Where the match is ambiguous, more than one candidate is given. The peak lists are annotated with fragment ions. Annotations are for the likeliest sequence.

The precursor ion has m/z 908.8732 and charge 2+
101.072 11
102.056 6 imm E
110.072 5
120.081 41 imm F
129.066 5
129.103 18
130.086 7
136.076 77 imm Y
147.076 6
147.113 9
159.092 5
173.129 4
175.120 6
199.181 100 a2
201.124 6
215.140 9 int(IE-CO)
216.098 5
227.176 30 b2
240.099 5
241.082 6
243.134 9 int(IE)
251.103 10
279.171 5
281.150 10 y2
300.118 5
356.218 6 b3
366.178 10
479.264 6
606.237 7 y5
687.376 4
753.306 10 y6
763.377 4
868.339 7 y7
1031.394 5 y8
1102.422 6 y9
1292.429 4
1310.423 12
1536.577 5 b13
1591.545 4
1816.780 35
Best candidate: IIEEDDAYDFSTDYV plus a sodium ion in place of a proton (+21.982 Da), site not determined (prob. 0.90)
Protein match: Guanine nucleotide-binding protein-like 3 (GNL3, Q9BVP2)
Measured neutral mass: 1815.732 Da

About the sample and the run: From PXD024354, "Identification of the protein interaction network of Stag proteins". Sample species: Homo sapiens. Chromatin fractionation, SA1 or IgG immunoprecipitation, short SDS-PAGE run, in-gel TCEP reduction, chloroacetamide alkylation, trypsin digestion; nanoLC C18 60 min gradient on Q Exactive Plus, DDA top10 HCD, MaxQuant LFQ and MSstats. The sample: strain: HCT116 RAD21-mAID-mClover OsTIR1; material: chromatin-bound protein immunoprecipitate. Proteins were proteolysed with trypsin. Peaks come from MaxQuant's processed lists, in which most multiply charged fragments are given as 1+.